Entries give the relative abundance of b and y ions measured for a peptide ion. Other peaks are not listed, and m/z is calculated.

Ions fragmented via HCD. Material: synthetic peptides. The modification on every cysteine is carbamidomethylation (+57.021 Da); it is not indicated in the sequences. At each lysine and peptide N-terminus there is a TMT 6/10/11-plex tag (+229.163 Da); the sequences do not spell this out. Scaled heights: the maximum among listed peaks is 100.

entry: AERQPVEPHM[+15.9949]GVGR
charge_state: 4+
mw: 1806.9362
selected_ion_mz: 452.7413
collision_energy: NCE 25
mz: [520.290, 385.192, 425.233, 388.230, 535.266, 568.817, 474.245, 637.346, 455.769, 336.666, 293.679, 268.136, 357.708, 547.774, 232.140, 493.252]
h: [100, 52, 17, 16, 15, 15, 9, 9, 6, 5, 4, 2, 2, 2, 1, 1]
label: ["b7^2", "y7^2", "b9^3", "y4", "y5", "b8^2", "b10^3", "b9^2", "b6^2", "y6^2", "b3^2", "y5^2", "b4^2", "y10^2", "y2", "b11^3"]

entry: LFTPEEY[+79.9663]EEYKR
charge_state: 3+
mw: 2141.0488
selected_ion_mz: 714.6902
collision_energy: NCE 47
mz: [343.254, 490.323, 175.119, 591.370, 348.224, 817.466, 412.745, 695.440, 946.508, 776.350, 266.692, 532.377, 824.483, 1551.693, 477.266, 598.781, 953.525, 663.302, 1196.555]
h: [100, 70, 65, 57, 12, 12, 10, 8, 8, 7, 6, 6, 4, 4, 3, 3, 3, 1, 1]
label: ["b1", "b2", "y1", "b3", "y3^2", "b5", "y4^2", "y3", "b6", "y9^2", "y2^2", "y2", "y4", "y9", "y5^2", "y6^2", "y5", "y7^2", "y6"]

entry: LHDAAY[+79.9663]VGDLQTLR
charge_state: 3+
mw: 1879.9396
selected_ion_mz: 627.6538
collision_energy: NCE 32
mz: [490.726, 802.442, 333.692, 369.211, 298.174, 901.510, 630.393, 595.340, 626.284, 737.414, 666.377, 745.420, 517.309, 175.119, 1144.540, 389.251, 980.444, 480.313, 240.660, 343.254, 540.260, 1215.577, 288.203, 568.771, 451.259, 608.292, 682.826]
h: [100, 59, 57, 57, 37, 24, 18, 14, 13, 13, 11, 11, 10, 9, 9, 8, 7, 6, 5, 5, 5, 4, 3, 3, 2, 2, 1]
label: ["b6^2", "y7", "b4^2", "b5^2", "b3^2", "y8", "y5", "b3", "b9^2", "b5", "b4", "y6", "y4", "y1", "y9", "y3", "b6", "b2", "b2^2", "b1", "b7^2", "y10", "y2", "b8^2", "y8^2", "y10^2", "b10^2"]

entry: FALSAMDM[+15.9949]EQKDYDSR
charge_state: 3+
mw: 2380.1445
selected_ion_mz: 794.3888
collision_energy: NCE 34
mz: [262.151, 540.241, 377.239, 448.276, 965.496, 561.360, 708.835, 175.119, 570.796, 648.392, 719.429, 1060.508, 850.469, 921.463, 377.178, 655.268, 1002.994]
h: [100, 15, 10, 10, 10, 8, 7, 6, 6, 6, 6, 6, 3, 3, 2, 2, 2]
label: ["y2", "y4", "b1", "b2", "b7", "b3", "y9^2", "y1", "y7^2", "b4", "b5", "b14^2", "b6", "b12^2", "y3", "y5", "b13^2"]

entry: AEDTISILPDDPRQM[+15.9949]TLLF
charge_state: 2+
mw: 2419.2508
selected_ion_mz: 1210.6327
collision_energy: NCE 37
mz: [545.277, 1021.550, 846.441, 1072.609, 959.525, 759.409, 1399.715, 646.325, 430.250, 1284.688, 301.207, 826.938]
h: [100, 100, 85, 73, 69, 62, 54, 50, 23, 23, 15, 4]
label: ["b3", "y8", "b6", "b8", "b7", "b5", "b11", "b4", "b2", "b10", "b1", "b13^2"]

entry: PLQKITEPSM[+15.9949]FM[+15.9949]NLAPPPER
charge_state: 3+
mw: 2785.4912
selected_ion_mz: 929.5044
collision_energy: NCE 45
mz: [595.320, 175.119, 634.903, 568.366, 463.315, 498.267, 570.381, 440.307, 666.357, 726.945, 519.857, 893.484, 401.214, 925.624, 683.429, 1268.798, 779.441, 1038.708, 327.223, 1139.755, 304.162]
h: [100, 71, 43, 40, 35, 35, 30, 28, 28, 25, 24, 19, 17, 17, 14, 10, 9, 7, 5, 5, 2]
label: ["y5", "y1", "b7^2", "b3", "b4^2", "y4", "b6^2", "b2", "y6", "b9^2", "b5^2", "y8", "y3", "b4", "b8^2", "b7", "y7", "b5", "b1", "b6", "y2"]

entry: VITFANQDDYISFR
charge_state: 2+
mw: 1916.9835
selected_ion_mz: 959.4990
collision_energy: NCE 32
mz: [329.239, 685.367, 442.323, 800.394, 543.370, 1589.759, 1476.675, 1233.631, 175.119, 761.476, 690.439, 1228.559, 1375.628, 1118.604, 1157.522, 409.219, 875.519, 1396.695, 322.187, 522.303, 915.421, 1043.479, 1003.577, 1509.779, 1743.879, 1596.811]
h: [100, 79, 62, 43, 35, 34, 33, 27, 24, 24, 22, 18, 18, 16, 13, 12, 11, 8, 6, 6, 6, 6, 5, 5, 4, 2]
label: ["b1", "y5", "b2", "y6", "b3", "y13", "y12", "b9", "y1", "b5", "b4", "y10", "y11", "b8", "y9", "y3", "b6", "b10", "y2", "y4", "y7", "y8", "b7", "b11", "b13", "b12"]

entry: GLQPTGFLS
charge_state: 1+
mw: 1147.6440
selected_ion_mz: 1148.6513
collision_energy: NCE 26
mz: [528.334, 1043.609, 930.525, 621.324, 726.435, 783.456, 400.276, 749.383, 625.387]
h: [100, 60, 53, 21, 18, 16, 13, 5, 3]
label: ["b3", "b8", "b7", "y6", "b5", "b6", "b2", "y7", "b4"]

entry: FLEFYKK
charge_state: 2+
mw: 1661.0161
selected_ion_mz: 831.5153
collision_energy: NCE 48
mz: [377.239, 619.365, 490.323, 376.276, 766.434, 733.534, 896.597, 1043.665, 929.497]
h: [100, 63, 37, 35, 14, 7, 5, 3, 2]
label: ["b1", "b3", "b2", "y1", "b4", "y2", "y3", "y4", "b5"]

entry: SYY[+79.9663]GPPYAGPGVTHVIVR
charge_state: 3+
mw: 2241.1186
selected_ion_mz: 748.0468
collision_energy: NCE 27
mz: [489.298, 517.809, 780.317, 1034.611, 553.327, 977.589, 1208.523, 724.446, 1105.648, 1265.544, 877.369, 1137.486, 623.399, 731.912, 387.271, 175.119, 486.340, 880.536, 683.385, 723.295, 928.435, 1365.764, 823.515, 984.977, 1268.711, 274.187, 362.727, 878.900, 312.203, 440.772, 412.261]
h: [100, 97, 90, 63, 57, 49, 34, 33, 30, 29, 26, 26, 15, 13, 12, 10, 10, 10, 9, 9, 9, 8, 7, 7, 7, 5, 5, 5, 4, 4, 3]
label: ["y9^2", "y10^2", "b4", "y10", "y11^2", "y9", "b8", "y6", "y11", "b9", "b5", "b7", "y5", "y14^2", "y3", "y1", "y4", "y8", "y13^2", "b3", "b15^2", "y13", "y7", "b16^2", "y12", "y2", "y6^2", "b14^2", "y5^2", "y8^2", "y7^2"]

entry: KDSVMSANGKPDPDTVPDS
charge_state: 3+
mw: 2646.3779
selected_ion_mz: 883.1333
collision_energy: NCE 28
mz: [318.130, 959.537, 853.497, 1165.635, 1116.101, 351.731, 510.302, 730.325, 1065.577, 417.198, 589.336]
h: [100, 44, 30, 26, 11, 7, 7, 7, 7, 4, 4]
label: ["y3", "b12^2", "b10^2", "b16^2", "b15^2", "b2^2", "b5^2", "y7", "b14^2", "y4", "b7^2"]

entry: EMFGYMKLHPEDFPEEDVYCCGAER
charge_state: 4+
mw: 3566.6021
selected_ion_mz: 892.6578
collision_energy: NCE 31
mz: [798.428, 852.073, 915.345, 646.328, 968.989, 695.351, 1042.523, 752.281, 1484.578, 729.898, 1129.440, 742.793, 885.095, 1277.605, 770.716, 1258.483, 1014.413, 592.251, 673.356, 813.730, 1387.525, 532.621, 607.986, 911.475, 986.888, 175.119, 432.220, 376.644, 939.450, 1155.571, 1631.646, 727.702, 816.327, 857.406, 1220.092, 458.176, 1595.848]
h: [100, 79, 67, 52, 47, 40, 40, 39, 38, 35, 23, 20, 20, 20, 19, 19, 16, 15, 15, 15, 12, 9, 9, 9, 9, 6, 6, 5, 5, 5, 5, 4, 4, 4, 4, 3, 3]
label: ["b9^2", "b17^3", "y7", "b12^3", "b12^2", "b13^3", "b13^2", "y6", "y12", "b8^2", "y9", "y12^2", "b18^3", "b17^2", "b15^3", "y10", "y8", "y5", "b7^2", "b16^3", "y11", "b9^3", "b11^3", "b11^2", "y16^2", "y1", "y4", "y6^2", "b19^3", "b15^2", "y13", "b14^3", "y13^2", "b5", "b16^2", "y7^2", "b9"]

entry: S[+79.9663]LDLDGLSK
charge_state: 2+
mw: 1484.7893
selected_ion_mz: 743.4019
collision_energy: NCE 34
mz: [633.413, 861.524, 376.276, 463.308, 397.169, 748.440, 625.280, 853.391, 1089.635, 545.321, 976.551, 576.392, 738.364]
h: [100, 45, 36, 31, 25, 25, 24, 23, 16, 14, 13, 7, 7]
label: ["y4", "y6", "y1", "y2", "b1", "y5", "b3", "b5", "y8", "y8^2", "y7", "y3", "b4"]